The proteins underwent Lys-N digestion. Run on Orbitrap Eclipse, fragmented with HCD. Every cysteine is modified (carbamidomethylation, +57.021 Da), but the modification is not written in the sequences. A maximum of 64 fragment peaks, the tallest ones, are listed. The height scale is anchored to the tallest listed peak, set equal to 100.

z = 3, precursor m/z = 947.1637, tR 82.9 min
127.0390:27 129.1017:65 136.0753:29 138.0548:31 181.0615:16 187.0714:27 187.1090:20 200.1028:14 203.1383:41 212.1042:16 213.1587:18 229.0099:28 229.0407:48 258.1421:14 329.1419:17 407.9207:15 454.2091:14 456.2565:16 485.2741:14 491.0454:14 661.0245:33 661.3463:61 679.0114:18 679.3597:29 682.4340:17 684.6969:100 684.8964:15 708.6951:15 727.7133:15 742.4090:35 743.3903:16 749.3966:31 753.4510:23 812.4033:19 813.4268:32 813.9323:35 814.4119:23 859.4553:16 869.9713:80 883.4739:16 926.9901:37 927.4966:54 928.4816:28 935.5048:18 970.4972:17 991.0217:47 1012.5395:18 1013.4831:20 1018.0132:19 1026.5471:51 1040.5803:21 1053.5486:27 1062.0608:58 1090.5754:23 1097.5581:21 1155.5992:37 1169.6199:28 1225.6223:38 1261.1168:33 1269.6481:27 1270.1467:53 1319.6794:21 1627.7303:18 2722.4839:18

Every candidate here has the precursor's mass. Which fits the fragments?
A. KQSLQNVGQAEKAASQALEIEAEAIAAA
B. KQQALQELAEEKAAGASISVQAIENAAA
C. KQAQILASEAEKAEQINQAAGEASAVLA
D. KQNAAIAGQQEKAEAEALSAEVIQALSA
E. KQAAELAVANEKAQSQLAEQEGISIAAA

Choose C, KQAQILASEAEKAEQINQAAGEASAVLA. Matching b and y ions: 1 for A, 1 for B, 17 for C, 0 for D and 2 for E.

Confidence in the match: 99%
Peak labels: b16^2 at 869.9713, b20^2 at 1062.0608, b17^2 isotope at 927.4966, b25^2 isotope at 1270.1467, b19^2 at 1026.5471, b18^2 at 991.0217, y2 at 203.1383, b24-17^2 at 1225.6223, b17^2 at 926.9901, b15^2 isotope at 813.9323, b25-17^2 at 1261.1168, b15^2 at 813.4268, b14^2 at 749.3966, b11 at 1169.6199, b25^2 at 1269.6481, b20-17^2 at 1053.5486, b7 at 753.4510, b21^2 at 1090.5754, b10 at 1040.5803, b19-17^2 at 1018.0132, b6 at 682.4340, y11-17 at 970.4972, b4 at 456.2565, y10 at 859.4553, b9^2 at 485.2741, AAG internal at 200.1028